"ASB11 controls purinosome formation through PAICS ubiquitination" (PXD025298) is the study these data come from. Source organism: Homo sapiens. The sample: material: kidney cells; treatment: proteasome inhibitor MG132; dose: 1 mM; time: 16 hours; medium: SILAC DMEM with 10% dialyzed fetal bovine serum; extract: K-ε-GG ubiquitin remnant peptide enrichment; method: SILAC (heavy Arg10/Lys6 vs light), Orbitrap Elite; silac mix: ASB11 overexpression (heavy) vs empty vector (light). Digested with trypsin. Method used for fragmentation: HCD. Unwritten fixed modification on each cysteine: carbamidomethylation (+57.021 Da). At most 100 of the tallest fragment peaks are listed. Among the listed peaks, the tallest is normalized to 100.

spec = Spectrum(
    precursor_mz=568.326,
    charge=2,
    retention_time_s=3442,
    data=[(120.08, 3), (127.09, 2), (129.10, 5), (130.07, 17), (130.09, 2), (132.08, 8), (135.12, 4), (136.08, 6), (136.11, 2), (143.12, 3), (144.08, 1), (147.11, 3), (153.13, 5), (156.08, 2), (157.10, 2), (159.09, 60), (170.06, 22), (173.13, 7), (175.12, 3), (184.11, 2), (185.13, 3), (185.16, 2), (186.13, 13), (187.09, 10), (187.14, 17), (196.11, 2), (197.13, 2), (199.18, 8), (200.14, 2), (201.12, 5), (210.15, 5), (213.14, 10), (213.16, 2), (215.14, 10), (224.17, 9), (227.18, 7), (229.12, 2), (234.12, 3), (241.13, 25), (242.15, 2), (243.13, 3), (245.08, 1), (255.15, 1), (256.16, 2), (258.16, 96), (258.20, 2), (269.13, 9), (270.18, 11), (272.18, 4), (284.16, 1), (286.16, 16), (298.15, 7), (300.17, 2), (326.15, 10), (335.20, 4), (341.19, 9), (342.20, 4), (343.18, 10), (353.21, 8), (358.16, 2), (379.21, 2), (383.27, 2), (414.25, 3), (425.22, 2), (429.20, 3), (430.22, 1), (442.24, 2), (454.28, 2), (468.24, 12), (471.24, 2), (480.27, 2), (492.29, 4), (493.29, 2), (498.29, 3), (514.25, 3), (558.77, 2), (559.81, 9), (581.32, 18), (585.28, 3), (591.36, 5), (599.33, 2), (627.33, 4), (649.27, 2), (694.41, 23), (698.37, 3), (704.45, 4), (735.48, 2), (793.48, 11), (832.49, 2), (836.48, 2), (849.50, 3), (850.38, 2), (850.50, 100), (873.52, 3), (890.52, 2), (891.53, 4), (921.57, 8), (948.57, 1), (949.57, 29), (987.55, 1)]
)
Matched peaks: 129.10 int VG-CO, 135.12 y_1-H2O, 136.11 y_1-NH3, 153.13 y_1, 157.10 int VG, 159.09 imm. W, 185.16 int VI-CO, 199.18 int IL-CO, 201.12 int LD-CO, 213.16 int VI, 224.17 y_2, 227.18 int IL, 229.12 int LD, 245.08 int DE, 256.16 int VGV, 258.16 a_2, 270.18 int GVI, 286.16 b_2, 335.20 y_3-H2O, 342.20 int ILD, 343.18 b_3, 353.21 y_3, 358.16 int LDE, 383.27 int GVIL, 414.25 a_4, 429.20 int LDEA, 442.24 b_4, 468.24 y_4, 471.24 int ILDE, 559.81 parent-NH3++, 581.32 y_5, 694.41 y_6, 793.48 y_7, 832.49 y_8-H2O, 850.50 y_8, 949.57 y_9
Shortlist:
* WVGVILDEAK(+6.02): 0.99
Mods: a heavy SILAC label on K10; Intensity explained: 61%; Organism: Homo sapiens; Precursor neutral mass: 1134.637 Da; Residues the ladder does not order: none